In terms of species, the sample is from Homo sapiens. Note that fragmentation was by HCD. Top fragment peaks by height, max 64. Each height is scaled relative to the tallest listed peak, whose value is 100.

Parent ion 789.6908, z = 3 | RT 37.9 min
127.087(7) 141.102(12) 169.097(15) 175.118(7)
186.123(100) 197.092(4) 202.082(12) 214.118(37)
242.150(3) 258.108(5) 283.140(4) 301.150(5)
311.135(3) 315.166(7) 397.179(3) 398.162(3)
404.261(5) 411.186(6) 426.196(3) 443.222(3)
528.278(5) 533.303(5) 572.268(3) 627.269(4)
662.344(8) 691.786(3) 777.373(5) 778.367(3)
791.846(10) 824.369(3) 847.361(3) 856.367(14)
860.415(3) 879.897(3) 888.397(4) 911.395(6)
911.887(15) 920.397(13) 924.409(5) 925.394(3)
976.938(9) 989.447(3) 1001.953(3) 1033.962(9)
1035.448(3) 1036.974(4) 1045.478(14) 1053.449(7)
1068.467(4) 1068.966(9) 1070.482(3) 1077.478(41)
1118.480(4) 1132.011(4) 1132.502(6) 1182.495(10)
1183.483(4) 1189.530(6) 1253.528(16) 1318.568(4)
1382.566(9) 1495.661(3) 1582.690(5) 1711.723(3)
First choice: NVSNLQESLEAEEM(ox)DEETKR (prob. 0.99)
Chemical formula: C94H155N27O42S; Mass error: -1.6 ppm; Bond coverage: 17 of 19; Source protein: Zinc finger FYVE domain-containing protein 1 (ZFYVE1, Q9HBF4); Position in protein: 122-141; Protein's organism: Homo sapiens; Neutral mass: 2366.051 Da; Residues the ladder does not order: N1-V2, T18-K19
Annotated peaks:
127.087(7) [unassigned] 141.102(12) [unassigned] 169.097(15) [unassigned] 175.118(7) [y1+]
186.123(100) [a2+] 197.092(4) [b2-NH3+] 202.082(12) [SN internal] 214.118(37) [b2+]
242.150(3) [LQ internal] 258.108(5) [QE internal] 283.140(4) [b3-H2O+] 301.150(5) [b3+]
311.135(3) [unassigned] 315.166(7) [SNL internal] 397.179(3) [b4-H2O+] 398.162(3) [b4-NH3+]
404.261(5) [y3+] 411.186(6) [unassigned] 426.196(3) [unassigned] 443.222(3) [SNLQ internal]
528.278(5) [b5+] 533.303(5) [y4+] 572.268(3) [unassigned] 627.269(4) [y10++]
662.344(8) [y5+] 691.786(3) [y11++] 777.373(5) [y6+] 778.367(3) [unassigned]
791.846(10) [y13++] 824.369(3) [y14-CH4SO++] 847.361(3) [y14-H2O++] 856.367(14) [y14++]
860.415(3) [y7-CH4SO+] 879.897(3) [unassigned] 888.397(4) [y15-CH4SO++] 911.395(6) [y15-H2O++]
911.887(15) [y15-NH3++] 920.397(13) [y15++] 924.409(5) [y7+] 925.394(3) [unassigned]
976.938(9) [y16++] 989.447(3) [y8-CH4SO+] 1001.953(3) [unassigned] 1033.962(9) [y17++]
1035.448(3) [y8-H2O+] 1036.974(4) [unassigned] 1045.478(14) [y18-CH4SO++] 1053.449(7) [y8+]
1068.467(4) [y18-H2O++] 1068.966(9) [y18-NH3++] 1070.482(3) [unassigned] 1077.478(41) [y18++]
1118.480(4) [unassigned] 1132.011(4) [unassigned] 1132.502(6) [unassigned] 1182.495(10) [y9+]
1183.483(4) [unassigned] 1189.530(6) [y10-CH4SO+] 1253.528(16) [y10+] 1318.568(4) [y11-CH4SO+]
1382.566(9) [y11+] 1495.661(3) [y12+] 1582.690(5) [y13+] 1711.723(3) [y14+]